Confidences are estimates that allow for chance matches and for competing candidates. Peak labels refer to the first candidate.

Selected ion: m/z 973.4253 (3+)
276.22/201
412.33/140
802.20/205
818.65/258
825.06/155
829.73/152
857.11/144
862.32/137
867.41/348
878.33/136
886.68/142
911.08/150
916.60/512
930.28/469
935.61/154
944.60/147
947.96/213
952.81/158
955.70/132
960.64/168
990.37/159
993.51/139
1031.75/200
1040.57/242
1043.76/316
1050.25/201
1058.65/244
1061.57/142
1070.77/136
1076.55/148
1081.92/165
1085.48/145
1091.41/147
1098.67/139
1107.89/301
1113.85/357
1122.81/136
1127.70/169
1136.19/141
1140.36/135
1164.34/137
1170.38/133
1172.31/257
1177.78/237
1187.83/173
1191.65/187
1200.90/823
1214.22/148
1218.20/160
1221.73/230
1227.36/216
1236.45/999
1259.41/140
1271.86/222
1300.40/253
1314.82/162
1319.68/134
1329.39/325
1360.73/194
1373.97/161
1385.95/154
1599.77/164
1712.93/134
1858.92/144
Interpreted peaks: [(412.33, "y4"), (1061.57, "y10"), (1319.68, "y12 +EE"), (1040.57, "y19^2+"), (1113.85, "y20^2+ +F"), (1221.73, "y22^2+ +SQ"), (1360.73, "y24^2+ +DY"), (1599.77, "b14")]
Rank 1: VVDYSQFQESDDADEEYGRDSAPPAK, strong, 90%
Chemical formula: C124H180N32O50; Calculated monoisotopic mass: 2917.2526 Da; Taxon: Pogona vitticeps

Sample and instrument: The sample comes from Pogona vitticeps. Proteolysis was carried out with trypsin. Mass spectrometer: Orbitrap Fusion Lumos. Fragment masses are of low resolution, good to about 0.5 m/z.